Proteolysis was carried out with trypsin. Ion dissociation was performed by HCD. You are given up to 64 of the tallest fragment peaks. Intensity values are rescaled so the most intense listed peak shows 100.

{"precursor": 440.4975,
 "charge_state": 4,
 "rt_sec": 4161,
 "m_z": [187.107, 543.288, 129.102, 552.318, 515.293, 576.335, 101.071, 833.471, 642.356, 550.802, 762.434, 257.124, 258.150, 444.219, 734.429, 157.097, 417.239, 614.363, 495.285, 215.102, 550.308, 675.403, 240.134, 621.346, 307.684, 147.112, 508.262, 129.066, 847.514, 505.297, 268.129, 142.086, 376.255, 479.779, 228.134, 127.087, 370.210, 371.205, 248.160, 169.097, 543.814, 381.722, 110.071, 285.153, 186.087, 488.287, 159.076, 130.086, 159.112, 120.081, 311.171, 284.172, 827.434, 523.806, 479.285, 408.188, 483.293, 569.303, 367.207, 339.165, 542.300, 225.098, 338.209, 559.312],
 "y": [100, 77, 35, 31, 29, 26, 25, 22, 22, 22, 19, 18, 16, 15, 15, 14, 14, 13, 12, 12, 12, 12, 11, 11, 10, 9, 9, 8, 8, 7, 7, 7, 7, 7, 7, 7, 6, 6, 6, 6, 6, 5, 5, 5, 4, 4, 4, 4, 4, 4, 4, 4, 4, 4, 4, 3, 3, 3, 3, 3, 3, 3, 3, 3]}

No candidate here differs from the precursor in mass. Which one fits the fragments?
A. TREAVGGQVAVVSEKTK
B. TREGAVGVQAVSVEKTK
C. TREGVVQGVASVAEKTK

C = TREGVVQGVASVAEKTK.

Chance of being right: 0.99
Peak annotations: 147.112 is y1; 248.160 is y2; 376.255 is y3; 505.297 is y4; 576.335 is y5; 675.403 is y6; 338.209 is y6²⁺; 762.434 is y7; 381.722 is y7²⁺; 833.471 is y8; 417.239 is y8²⁺; 495.285 is y10²⁺; 559.312 is y11²⁺; 444.219 is b4; 543.288 is b5; 642.356 is b6; 827.434 is b8; 129.102 is y1-H2O; 130.086 is y1-NH3; 550.308 is y11-H2O²⁺; 550.802 is y11-NH3²⁺; 515.293 is a5; 614.363 is a6; 228.134 is internal GVA; 285.153 is internal VQG; 101.071 is immonium Q
Likely also present: DVGAQILLHSHK [z=3] - 215.102 is b2; 284.172 is y2; 371.205 is y3; 508.262 is y4; 621.346 is y5; 734.429 is y6; 847.514 is y7